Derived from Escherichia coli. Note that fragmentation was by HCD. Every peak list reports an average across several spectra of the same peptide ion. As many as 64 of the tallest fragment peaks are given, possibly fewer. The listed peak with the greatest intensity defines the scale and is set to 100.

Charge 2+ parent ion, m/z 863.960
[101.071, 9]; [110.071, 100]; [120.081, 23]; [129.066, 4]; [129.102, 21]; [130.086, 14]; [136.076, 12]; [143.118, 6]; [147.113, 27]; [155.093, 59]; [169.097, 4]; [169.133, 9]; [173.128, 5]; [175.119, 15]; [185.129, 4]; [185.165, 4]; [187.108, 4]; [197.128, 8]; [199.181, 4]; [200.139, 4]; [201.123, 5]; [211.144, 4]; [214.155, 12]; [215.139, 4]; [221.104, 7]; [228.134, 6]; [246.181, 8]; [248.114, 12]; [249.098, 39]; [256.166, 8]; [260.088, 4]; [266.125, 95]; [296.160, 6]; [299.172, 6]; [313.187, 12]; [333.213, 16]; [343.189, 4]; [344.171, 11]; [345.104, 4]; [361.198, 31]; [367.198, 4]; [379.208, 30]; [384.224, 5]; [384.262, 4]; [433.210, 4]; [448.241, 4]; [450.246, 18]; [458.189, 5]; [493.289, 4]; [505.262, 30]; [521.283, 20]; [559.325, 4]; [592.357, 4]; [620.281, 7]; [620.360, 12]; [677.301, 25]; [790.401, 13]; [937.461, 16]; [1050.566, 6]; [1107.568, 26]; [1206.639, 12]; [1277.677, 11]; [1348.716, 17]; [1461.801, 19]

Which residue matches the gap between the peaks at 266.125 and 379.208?
The two peaks differ by 113.083; this matches leucine or isoleucine (L/I), residue mass 113.084.

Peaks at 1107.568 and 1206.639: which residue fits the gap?
It works out to 99.071, which fits valine (V) (residue mass 99.068).

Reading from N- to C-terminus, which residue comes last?
Lysine [K].

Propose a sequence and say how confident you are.
HQIAAVGLFLGDGDSVK
Match probability: 0.99

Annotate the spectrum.
y1 147.113
y2 246.181
y3 333.213
y4 448.241
y5 505.262
y8 790.401
y9 937.461
y11 1107.568
y12 1206.639
y13 1277.677
y14 1348.716
y15 1461.801
b2 266.125
b3 379.208
b4 450.246
b5 521.283
y1-18 129.102
y1-17 130.086
b2-18 248.114
b2-17 249.098
b3-18 361.198
a5 493.289
internal-SV-18 169.097
internal-IA 185.129
internal-SV 187.108
internal-AVG 228.134
internal-IAA 256.166
internal-GDS 260.088
internal-AAVG 299.172
internal-QIA 313.187
internal-GDGD 345.104
internal-QIAA 384.224
internal-FLGD 433.210
Q immonium 101.071
H immonium 110.071
F immonium 120.081

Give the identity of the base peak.
Peak at m/z 110.071, assigned H immonium: the immonium ion of histidine.

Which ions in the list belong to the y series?
y1, y2, y3, y4, y5, y8, y9, y11, y12, y13, y14 and y15.